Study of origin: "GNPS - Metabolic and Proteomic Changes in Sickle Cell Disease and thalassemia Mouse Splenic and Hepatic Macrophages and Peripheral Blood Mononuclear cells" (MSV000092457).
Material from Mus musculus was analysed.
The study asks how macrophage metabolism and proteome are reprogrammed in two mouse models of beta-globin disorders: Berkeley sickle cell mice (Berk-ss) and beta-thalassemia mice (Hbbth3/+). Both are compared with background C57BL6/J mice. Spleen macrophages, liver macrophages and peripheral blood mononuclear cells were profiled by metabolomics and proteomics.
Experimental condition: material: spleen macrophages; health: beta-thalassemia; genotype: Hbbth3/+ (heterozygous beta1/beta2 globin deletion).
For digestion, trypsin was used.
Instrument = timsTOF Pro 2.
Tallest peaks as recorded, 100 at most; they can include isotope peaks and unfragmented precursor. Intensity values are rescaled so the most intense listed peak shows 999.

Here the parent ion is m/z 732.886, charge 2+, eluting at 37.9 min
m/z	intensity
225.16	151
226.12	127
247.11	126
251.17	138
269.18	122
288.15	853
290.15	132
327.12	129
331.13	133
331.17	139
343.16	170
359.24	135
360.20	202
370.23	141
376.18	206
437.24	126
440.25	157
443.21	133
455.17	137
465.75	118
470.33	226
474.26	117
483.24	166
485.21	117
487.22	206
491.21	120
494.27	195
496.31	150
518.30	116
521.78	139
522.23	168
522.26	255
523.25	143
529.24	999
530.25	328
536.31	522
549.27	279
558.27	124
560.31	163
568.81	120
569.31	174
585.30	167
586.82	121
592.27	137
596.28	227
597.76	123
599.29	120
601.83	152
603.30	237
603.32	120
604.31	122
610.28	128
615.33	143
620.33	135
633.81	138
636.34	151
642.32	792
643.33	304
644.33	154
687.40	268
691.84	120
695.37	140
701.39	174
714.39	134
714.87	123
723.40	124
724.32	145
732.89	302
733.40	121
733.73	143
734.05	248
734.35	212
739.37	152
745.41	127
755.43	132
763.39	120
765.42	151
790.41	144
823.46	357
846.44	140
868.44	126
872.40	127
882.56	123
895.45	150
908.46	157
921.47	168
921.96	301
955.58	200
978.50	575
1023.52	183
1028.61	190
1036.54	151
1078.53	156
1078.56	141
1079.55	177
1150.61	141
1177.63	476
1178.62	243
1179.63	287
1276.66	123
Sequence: DYLHLPPEIVPAT
P(correct): 0.99
Modified residues: none | Chemical formula: C69H105N15O20 | Share of listed intensity explained: 26% | Neutral mass: 1463.757 Da
Ion assignments:
m/z 288.15: y3
m/z 823.46: y8
m/z 529.24: b4
m/z 642.32: b5
m/z 739.37: b6
m/z 483.24: b8^2
m/z 1078.56: b9
m/z 1177.63: b10
m/z 732.89: p^2
m/z 536.31: PPEIV internal
m/z 530.25: b4 isotope